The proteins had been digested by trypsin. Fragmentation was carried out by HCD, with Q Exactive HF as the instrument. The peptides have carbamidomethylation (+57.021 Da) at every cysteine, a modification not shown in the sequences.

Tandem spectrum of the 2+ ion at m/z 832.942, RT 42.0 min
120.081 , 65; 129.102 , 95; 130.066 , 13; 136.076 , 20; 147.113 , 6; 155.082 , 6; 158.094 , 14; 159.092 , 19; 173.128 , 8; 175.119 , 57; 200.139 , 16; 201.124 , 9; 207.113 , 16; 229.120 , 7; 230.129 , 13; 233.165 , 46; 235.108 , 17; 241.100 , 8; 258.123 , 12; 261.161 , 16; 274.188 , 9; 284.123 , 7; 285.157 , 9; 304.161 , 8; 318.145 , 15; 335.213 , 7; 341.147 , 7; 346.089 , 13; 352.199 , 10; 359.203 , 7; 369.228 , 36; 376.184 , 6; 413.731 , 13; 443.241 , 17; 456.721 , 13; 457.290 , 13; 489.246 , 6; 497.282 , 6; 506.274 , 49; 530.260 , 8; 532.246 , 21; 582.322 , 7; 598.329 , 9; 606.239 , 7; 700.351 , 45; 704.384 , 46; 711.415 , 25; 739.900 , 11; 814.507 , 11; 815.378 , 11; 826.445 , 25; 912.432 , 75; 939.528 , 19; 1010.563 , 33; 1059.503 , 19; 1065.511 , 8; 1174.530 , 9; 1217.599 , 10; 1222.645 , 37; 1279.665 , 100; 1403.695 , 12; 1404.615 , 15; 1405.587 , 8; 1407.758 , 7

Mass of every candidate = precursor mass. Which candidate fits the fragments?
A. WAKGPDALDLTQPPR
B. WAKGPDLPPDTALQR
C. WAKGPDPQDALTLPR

A, i.e. WAKGPDALDLTQPPR. Matches (b and y ions) = 15 for A, 9 for B and 9 for C.

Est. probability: 99%
Fragment assignments: y1-NH3 (158.09); imm. W (159.09); y1 (175.12); a2 (230.13); b2 (258.12); internal PDA (284.12); internal GPDA (341.15); y3-NH3 (352.20); y3 (369.23); b4 (443.24); y4 (497.28); y5 (598.33); y13^2+ (704.38); y6 (711.42); y14^2+ (739.90); y7 (826.45); y8 (939.53); y9 (1010.56); y11 (1222.65); y12 (1279.67); y13 (1407.76)